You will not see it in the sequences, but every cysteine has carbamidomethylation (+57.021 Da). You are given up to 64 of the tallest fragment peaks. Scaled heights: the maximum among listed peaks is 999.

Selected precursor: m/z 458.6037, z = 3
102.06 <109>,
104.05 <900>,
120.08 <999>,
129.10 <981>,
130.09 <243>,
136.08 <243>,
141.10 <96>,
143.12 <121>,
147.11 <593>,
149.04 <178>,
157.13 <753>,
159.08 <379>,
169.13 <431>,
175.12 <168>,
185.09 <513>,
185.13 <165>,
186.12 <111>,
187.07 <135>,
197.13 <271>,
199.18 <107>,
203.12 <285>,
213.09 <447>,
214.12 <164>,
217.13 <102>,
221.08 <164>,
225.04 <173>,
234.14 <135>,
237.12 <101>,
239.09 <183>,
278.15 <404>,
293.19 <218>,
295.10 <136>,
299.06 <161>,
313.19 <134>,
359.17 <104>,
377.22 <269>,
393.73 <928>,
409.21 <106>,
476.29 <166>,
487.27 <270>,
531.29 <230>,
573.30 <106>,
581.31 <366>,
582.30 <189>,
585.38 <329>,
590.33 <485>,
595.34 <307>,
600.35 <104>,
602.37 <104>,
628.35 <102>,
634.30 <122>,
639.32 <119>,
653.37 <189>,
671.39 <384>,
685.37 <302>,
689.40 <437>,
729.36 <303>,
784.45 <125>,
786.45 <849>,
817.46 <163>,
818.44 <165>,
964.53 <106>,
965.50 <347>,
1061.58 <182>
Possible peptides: {"AIKPFGGINVVMK": "99%"}
Modified residues: none
Molecular formula: C64H108N16O15S
Precursor mass error: -0.6 ppm
Share of listed intensity explained: 45%
Backbone bonds with an ion: 10 of 12
Measured neutral mass: 1372.789 Da
Annotation: 104.05 Imm-M, 120.08 Imm-F, 129.10 y1-18, 130.09 y1-17, 147.11 y1, 157.13 a2, 185.13 b2, 197.13 b4-17^2, 278.15 y2, 313.19 internal-NVV, 359.17 internal-PFGG, 377.22 y3, 476.29 y4, 531.29 y10^2, 573.30 y5-17, 590.33 y5, 595.34 y11^2, 653.37 b7-18, 671.39 b7, 817.46 y8, 964.53 y9, 1061.58 y10

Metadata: Digestion was done with trypsin. The instrument was Orbitrap Exploris 480, and the fragmentation method was HCD.